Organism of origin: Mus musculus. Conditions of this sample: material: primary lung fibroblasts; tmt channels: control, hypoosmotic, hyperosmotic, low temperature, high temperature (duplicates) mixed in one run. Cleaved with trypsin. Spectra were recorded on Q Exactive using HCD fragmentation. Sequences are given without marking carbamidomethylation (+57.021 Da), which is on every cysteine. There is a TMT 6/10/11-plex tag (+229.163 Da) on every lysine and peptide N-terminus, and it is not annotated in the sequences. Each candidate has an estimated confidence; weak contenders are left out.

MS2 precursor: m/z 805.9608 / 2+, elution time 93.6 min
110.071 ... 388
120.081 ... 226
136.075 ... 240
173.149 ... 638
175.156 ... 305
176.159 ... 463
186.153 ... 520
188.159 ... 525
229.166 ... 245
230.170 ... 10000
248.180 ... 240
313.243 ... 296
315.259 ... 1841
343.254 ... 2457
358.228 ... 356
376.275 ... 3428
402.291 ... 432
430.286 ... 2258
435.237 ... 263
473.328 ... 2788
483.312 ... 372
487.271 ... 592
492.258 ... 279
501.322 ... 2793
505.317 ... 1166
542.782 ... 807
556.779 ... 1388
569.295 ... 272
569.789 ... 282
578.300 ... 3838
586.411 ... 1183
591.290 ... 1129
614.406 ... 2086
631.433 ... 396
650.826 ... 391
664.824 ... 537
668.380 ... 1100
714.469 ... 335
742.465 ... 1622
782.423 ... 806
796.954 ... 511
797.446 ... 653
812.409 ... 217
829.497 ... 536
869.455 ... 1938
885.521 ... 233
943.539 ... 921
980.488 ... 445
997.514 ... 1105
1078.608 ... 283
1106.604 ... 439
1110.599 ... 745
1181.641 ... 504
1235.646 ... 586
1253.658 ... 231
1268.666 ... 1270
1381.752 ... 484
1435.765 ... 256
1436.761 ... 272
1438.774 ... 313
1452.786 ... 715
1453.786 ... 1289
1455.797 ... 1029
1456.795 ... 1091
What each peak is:
376.275 → y1
505.317 → y2
668.380 → y3
782.423 → y4
869.455 → y5
997.514 → y6
1110.599 → y7
1181.641 → y8
1268.666 → y9
343.254 → b1
430.286 → b2
501.322 → b3
614.406 → b4
742.465 → b5
829.497 → b6
943.539 → b7
1106.604 → b8
1235.646 → b9
980.488 → y6-NH3
483.312 → b3-H2O
315.259 → a1
402.291 → a2
473.328 → a3
586.411 → a4
714.469 → a5
1078.608 → a8
796.954 → p-H2O++
797.446 → p-NH3++
136.075 → imm Y
230.170 → tag ion
Call: LSALQSNYEK
Confidence: 0.99
Also possible: -
Mods: only the fixed ones
Calculated mass: 1609.9081 Da
Precursor error: -0.7 ppm
Cleavages seen: 9 of 9
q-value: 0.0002
Source protein: Early endosome antigen 1 (Eea1, Q8BL66)
Location: 1014-1023
Organism: Mus musculus
Neutral mass: 1609.907 Da